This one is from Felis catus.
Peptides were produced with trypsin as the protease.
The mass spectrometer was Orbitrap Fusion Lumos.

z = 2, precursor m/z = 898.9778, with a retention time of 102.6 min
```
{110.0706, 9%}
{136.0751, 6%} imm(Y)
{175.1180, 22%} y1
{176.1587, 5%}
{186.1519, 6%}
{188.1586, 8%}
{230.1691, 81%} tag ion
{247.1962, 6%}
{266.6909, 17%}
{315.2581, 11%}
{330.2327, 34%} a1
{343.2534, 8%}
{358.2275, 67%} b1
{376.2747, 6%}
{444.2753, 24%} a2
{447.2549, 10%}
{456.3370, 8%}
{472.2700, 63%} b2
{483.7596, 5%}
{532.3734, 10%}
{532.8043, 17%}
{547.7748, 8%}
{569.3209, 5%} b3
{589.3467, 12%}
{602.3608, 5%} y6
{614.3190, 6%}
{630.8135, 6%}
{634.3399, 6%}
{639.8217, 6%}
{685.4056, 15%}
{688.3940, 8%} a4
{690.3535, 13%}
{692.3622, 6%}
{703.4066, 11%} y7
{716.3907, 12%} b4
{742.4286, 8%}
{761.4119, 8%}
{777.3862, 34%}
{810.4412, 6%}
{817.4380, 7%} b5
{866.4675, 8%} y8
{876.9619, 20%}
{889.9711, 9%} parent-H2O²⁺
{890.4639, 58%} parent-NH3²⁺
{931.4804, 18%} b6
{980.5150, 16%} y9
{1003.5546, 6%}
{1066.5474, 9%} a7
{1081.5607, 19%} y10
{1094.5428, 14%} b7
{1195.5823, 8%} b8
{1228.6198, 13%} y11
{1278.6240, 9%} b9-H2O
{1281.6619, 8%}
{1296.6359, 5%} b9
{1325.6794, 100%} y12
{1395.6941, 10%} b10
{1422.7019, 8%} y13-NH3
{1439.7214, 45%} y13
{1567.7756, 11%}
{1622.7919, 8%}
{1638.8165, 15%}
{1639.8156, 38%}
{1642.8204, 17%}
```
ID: [TMT6plex]-QNPFTNYTTVAGVR
Match probability: 99%
Elemental formula: C77[13C]4H126N21[15N]O24
Monoisotopic mass: 1795.9420 Da
Precursor mass error: -0.5 ppm
Matched intensity: 64%
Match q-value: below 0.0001
Source protein: Sulfotransferase (LOC101086557, A0ABI7X3L8)
Organism: Felis catus
Measured neutral mass: 1795.941 Da
Order not fixed by the main ion series: A11-V13